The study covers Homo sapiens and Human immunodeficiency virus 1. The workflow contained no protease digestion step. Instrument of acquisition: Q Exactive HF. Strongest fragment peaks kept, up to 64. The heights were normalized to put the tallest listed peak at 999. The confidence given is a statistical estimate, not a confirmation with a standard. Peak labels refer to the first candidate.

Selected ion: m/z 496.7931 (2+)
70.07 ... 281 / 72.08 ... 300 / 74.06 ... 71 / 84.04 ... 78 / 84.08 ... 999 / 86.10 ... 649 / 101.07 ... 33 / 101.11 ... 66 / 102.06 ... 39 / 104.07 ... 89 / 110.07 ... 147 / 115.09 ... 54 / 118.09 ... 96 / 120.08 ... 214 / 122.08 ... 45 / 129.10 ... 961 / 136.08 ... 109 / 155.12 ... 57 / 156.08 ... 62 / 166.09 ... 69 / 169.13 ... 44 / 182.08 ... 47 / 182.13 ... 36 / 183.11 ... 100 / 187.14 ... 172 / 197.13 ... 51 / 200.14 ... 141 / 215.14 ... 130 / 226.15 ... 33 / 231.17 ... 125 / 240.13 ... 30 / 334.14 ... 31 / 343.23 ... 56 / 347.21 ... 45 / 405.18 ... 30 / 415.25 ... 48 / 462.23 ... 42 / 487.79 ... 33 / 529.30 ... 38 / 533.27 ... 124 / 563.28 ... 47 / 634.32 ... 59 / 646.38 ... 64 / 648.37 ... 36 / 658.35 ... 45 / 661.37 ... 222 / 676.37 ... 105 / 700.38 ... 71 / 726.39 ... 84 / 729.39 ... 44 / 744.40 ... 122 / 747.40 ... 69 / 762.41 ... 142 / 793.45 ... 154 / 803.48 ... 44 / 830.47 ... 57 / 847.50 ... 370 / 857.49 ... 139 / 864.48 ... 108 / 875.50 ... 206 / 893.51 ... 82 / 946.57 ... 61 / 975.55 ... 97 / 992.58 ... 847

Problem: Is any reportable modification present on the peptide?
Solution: No modification to report.

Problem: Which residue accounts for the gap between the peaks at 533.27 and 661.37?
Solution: The gap amounts to 128.10; the matching residue is lysine (K) at residue mass 128.09.

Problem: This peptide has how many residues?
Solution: Peptide length = 9 residues.

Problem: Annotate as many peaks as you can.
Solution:
118.09: y(1)+
231.17: y(2)+
646.38: y(6)+
793.45: y(7)+
864.48: y(8)+
200.14: b(2)+
347.21: b(3)+
533.27: b(5)+
661.37: b(6)+
762.41: b(7)+
875.50: b(8)+
182.13: b(2)-H2O+
183.11: b(2)-NH3+
744.40: b(7)-H2O+
857.49: b(8)-H2O+
101.11: a(1)+
847.50: a(8)+
487.79: precursor-H2O++
992.58: precursor+
334.14: int FGE
343.23: int KTI
405.18: int AFGE
462.23: int FGEK
72.08: immonium V
74.06: immonium T
84.04: immonium E-H2O
84.08: immonium K-NH3
86.10: immonium L/I
102.06: immonium E
120.08: immonium F

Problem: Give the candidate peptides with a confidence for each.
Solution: KAFGEKTIV [very strong, 99%]

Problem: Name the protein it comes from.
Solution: E3 ubiquitin-protein ligase CBL (CBL, P22681, Homo sapiens), residues 192 to 200.